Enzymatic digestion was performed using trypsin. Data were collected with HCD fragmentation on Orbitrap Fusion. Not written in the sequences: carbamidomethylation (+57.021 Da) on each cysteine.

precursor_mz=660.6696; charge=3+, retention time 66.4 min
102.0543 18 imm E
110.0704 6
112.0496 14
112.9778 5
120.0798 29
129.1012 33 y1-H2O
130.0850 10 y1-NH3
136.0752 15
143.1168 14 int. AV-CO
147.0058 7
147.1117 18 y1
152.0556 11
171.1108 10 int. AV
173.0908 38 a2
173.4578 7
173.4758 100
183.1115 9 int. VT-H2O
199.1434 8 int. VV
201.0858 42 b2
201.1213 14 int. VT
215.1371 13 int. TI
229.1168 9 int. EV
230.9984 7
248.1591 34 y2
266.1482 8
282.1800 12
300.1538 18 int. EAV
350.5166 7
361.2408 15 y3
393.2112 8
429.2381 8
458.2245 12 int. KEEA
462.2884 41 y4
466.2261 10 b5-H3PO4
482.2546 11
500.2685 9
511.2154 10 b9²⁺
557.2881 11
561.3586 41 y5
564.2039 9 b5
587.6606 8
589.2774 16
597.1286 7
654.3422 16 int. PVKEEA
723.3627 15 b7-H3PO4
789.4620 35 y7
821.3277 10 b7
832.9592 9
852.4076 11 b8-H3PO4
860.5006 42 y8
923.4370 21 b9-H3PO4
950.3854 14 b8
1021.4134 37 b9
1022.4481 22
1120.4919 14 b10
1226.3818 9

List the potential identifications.
#1 AES[Phospho]PVKEEAVAEVVTITK, probability 99%

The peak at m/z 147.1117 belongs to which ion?
mz=147.1117; ion=y1; description=the last residue (K), charge 1+

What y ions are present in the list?
y1, y2, y3, y4, y5, y7 and y8.

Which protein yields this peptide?
Neurofilament medium polypeptide (NEFM, P07197), residues 734 to 751.